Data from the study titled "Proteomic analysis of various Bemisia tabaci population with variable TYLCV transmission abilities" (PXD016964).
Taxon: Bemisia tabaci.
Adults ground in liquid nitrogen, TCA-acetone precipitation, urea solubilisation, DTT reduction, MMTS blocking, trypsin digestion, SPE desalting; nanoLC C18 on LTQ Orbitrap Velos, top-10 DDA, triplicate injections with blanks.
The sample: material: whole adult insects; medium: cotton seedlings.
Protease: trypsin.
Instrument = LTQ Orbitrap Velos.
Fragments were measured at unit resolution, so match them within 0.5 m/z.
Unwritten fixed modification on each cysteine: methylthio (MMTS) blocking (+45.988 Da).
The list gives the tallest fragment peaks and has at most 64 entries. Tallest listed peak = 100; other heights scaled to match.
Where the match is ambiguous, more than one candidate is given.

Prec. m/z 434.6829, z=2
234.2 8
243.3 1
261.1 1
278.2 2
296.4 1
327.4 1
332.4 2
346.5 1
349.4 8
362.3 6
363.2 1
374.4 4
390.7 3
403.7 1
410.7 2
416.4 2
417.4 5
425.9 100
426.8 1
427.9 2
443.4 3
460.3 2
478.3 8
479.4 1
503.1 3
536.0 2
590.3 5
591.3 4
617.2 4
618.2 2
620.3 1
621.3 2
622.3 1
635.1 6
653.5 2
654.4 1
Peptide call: QCLEDSK
Confidence in the match: 0.95
PTMs: only the fixed ones
Calculated monoisotopic mass: 867.3466 Da
Precursor error: +5.3 ppm
Explained intensity: 69%
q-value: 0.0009
Protein: Uncharacterized protein (BEMITA_LOCUS3209, A0A9P0CB43)
Species: Bemisia tabaci
Stretches of unproven order: Q1-L3, S6-K7
Annotated peaks:
234.2,y2+
349.4,y3+
425.9,p-H2O++
478.3,y4+
479.4,y4+ M+1
503.1,b4-NH3+
617.2,b5-H2O+
635.1,b5+